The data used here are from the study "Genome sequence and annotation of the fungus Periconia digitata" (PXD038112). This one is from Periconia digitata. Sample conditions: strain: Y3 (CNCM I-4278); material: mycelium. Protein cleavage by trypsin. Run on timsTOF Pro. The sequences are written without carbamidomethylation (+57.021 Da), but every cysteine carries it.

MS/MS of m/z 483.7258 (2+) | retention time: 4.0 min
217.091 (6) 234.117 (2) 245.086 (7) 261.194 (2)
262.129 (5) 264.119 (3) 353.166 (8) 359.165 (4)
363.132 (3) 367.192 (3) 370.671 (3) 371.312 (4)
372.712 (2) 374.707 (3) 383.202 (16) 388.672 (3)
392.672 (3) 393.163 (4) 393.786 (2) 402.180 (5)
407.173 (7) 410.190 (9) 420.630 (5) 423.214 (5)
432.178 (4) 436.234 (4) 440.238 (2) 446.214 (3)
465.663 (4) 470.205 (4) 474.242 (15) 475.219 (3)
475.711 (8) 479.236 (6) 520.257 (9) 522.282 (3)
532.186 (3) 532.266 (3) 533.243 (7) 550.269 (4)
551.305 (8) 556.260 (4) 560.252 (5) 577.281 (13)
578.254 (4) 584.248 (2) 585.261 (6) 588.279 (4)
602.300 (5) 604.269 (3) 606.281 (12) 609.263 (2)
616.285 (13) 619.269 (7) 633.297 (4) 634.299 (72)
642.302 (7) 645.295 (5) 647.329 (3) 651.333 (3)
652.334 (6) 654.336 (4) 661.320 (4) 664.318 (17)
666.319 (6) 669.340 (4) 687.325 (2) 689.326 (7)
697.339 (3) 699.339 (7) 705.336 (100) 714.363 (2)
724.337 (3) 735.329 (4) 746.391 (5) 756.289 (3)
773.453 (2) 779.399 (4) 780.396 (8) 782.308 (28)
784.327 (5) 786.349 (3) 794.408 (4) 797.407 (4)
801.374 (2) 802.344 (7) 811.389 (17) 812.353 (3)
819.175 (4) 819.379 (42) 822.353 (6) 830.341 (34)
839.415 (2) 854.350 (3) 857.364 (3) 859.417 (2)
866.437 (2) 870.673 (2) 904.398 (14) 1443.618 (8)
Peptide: FNAGGHINH
Conf.: 99%
Elemental formula: C42H59N15O12; Calculated mass: 965.4468 Da; Precursor error: -10.0 ppm; Species: Periconia digitata; Neutral mass: 965.437 Da; Order not shown by the fragments: none
Peak annotations:
a2 234.117
b2-NH3 245.086
y7++ 353.166
y3 383.202
y8++ 410.190
p-NH3++ 475.219
y4 520.257
a6 556.260
y5-NH3 560.252
y5 577.281
b6 584.248
y6 634.299
a7 669.340
b7 697.339
y7 705.336
y8-NH3 802.344
b8 811.389
y8 819.379